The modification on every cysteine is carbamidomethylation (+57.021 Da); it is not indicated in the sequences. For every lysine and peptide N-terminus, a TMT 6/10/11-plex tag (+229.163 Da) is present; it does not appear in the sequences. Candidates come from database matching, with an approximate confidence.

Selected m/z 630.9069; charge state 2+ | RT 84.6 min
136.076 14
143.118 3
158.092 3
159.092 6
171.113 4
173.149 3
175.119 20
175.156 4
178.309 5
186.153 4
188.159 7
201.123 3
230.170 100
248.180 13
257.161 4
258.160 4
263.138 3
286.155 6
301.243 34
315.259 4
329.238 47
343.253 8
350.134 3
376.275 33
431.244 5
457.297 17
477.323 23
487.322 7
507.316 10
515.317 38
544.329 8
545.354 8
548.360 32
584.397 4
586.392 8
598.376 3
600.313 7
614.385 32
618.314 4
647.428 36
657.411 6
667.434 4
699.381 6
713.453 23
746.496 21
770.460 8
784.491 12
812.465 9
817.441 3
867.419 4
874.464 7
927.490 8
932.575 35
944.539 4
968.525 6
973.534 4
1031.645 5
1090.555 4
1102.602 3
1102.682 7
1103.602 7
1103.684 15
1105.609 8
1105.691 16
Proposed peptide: VWVVATK (99%)
Mods: only the fixed ones | Bond coverage: 6 of 6 | Measured neutral mass: 1259.799 Da | Order not fixed by the main ion series: none
Marked peaks:
376.28  y1
477.32  y2
548.36  y3
647.43  y4
746.50  y5
932.58  y6
329.24  b1
515.32  b2
614.39  b3
713.45  b4
784.49  b5
301.24  a1
487.32  a2
586.39  a3
143.12  int VA-CO
171.11  int VA
258.16  int WV-CO
286.16  int WV
159.09  imm W
230.17  cleaved tag

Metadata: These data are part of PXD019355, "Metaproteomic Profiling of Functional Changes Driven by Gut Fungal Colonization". The biological material was derived from Mus musculus. The protein sample was treated with trypsin for digestion. Acquisition: HCD on Orbitrap Fusion Lumos.